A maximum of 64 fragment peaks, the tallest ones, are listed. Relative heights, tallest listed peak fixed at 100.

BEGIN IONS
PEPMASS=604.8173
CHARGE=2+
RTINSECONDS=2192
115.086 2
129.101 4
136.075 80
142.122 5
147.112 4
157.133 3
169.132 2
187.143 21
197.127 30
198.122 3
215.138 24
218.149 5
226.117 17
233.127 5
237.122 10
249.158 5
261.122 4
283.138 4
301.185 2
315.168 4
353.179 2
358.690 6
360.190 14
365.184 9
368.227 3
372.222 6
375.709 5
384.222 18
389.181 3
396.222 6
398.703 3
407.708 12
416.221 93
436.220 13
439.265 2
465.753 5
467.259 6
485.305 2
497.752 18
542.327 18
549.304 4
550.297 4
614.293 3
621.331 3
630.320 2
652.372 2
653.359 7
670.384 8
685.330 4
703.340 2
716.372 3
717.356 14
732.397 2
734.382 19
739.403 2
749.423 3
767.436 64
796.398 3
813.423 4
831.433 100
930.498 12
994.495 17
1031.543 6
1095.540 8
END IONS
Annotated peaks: y1 +K = 147.11; y2 +A = 218.15; y3 +M(ox) = 365.18; y4 +A = 436.22; y5 +L = 549.30; y7 +QG = 734.38; y8 +P = 831.43; y8^2 = 416.22; y9 +Y = 994.50; y9^2 = 497.75; y10 +T = 1095.54; b2 +IT = 215.14; y1-H2O = 129.10; y3-CH4SO = 301.19; y4-CH4SO = 372.22; y5-CH4SO = 485.31; y6-CH4SO = 542.33; y7-CH4SO = 670.38; y7-NH3 = 717.36; y8-CH4SO = 767.44; y8-CH4SO^2 = 384.22; y8-NH3^2 = 407.71; y9-CH4SO = 930.50; y9-CH4SO^2 = 465.75; y10-CH4SO = 1031.54; b2-H2O = 197.13; b3-H2O = 360.19; a2 = 187.14; int PQ-CO = 198.12; int PQ = 226.12; int YP-CO = 233.13; int YP = 261.12; int PQG = 283.14; int YPQ = 389.18; int PQGL = 396.22; int PQGLA = 467.26; int PQGLAM(ox) = 614.29; Y immonium = 136.08
Best hit: ITYPQGLAM(ox)AK
Match confidence: 99%
Competing matches: none close
Mods: oxidation on M9; Calculated mass: 1207.6271 Da; Precursor error: -5.8 ppm; Share of listed intensity explained: 88%; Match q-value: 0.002; Source protein: Ras-related C3 botulinum toxin substrate 1 (Rac1, P63001); Residues: 137-147; Cleavage: one end was not made by the enzyme; Residues the ladder does not order: Q5-G6

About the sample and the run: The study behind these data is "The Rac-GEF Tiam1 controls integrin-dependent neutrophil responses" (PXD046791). The biological source of the sample is Mus musculus. The study asks how the Rac-GEF Tiam1 controls neutrophil adhesion, migration and effector responses. Proteins binding nucleotide-free GST-Rac1-G15A were pulled down from fMLP-stimulated wild type and Tiam1 knockout mouse neutrophils and identified by mass spectrometry. The sample: material: neutrophils; treatment: fMLP; bait GST-Rac1-G15A; extract: GST-Rac1-G15A pull-down, high-pH reversed-phase fractions. The protease used was trypsin. MS2 spectra: HCD, acquired on Orbitrap Fusion Lumos.